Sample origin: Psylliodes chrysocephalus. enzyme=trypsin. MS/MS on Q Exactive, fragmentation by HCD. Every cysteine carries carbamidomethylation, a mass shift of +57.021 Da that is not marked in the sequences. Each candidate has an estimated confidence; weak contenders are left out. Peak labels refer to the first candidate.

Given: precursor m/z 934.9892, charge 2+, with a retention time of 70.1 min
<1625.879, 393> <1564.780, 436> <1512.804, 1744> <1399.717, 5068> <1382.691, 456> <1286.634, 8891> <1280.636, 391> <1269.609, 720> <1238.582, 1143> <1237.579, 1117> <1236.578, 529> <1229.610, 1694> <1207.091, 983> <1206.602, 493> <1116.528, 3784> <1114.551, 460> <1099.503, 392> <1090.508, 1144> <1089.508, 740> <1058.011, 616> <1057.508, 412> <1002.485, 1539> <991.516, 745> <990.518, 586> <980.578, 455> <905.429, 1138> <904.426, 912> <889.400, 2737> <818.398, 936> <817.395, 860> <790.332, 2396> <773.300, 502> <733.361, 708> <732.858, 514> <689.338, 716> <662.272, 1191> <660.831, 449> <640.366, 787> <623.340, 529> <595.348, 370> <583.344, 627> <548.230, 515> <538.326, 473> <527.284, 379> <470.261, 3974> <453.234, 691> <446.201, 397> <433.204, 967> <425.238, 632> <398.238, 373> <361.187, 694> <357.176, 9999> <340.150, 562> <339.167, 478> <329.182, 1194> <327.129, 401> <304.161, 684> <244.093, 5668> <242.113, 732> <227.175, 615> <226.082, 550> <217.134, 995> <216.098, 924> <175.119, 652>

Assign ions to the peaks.
357.176 = b_3 | 1286.634 = y_11 | 244.093 = b_2 | 1399.717 = y_12 | 470.261 = b_4 | 1116.528 = y_9 | 889.400 = y_7 | 790.332 = y_6 | 1512.804 = y_13 | 1229.610 = y_10 | 1002.485 = y_8 | 329.182 = a_3 | 662.272 = y_5 | 433.204 = y_3 | 216.098 = a_2 | 640.366 = b_6 | 1269.609 = y_11-NH3 | 453.234 = b_4-NH3 | 304.161 = y_2 | 175.119 = y_1 | 583.344 = b_5 | 227.175 = internal LL | 340.150 = b_3-NH3 | 226.082 = b_2-H2O | 623.340 = b_6-NH3 | 548.230 = y_4 | 773.300 = y_6-NH3 | 339.167 = b_3-H2O | 1382.691 = y_12-NH3 | 980.578 = b_9 | 1625.879 = y_14 | 1099.503 = y_9-NH3 | 398.238 = internal LGLN

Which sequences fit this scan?
NELLLGLNLVQNDEER, very high, 99%